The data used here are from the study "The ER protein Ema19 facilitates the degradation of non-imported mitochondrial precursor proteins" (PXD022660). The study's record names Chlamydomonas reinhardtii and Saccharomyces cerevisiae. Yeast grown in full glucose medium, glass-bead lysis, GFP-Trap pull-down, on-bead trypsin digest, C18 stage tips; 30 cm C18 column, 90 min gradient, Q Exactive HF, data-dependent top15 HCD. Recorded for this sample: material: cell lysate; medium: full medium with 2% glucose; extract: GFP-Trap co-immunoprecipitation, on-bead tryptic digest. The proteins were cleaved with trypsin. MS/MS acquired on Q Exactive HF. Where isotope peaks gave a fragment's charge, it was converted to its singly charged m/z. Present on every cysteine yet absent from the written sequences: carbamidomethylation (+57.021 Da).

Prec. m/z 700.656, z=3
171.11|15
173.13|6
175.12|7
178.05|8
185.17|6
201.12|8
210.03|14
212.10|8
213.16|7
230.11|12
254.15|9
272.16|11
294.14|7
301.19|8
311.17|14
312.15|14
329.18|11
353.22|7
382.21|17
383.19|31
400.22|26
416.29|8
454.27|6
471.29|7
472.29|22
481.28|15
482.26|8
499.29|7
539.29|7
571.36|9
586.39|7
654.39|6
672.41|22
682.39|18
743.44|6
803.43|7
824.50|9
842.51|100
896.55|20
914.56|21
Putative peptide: FIAHADEESPDNVNDIDAK
Confidence: uncertain, 60%
Other candidates: other (uncertain, 40%)
Assigned peaks: {"201.12": "y2-NH3"}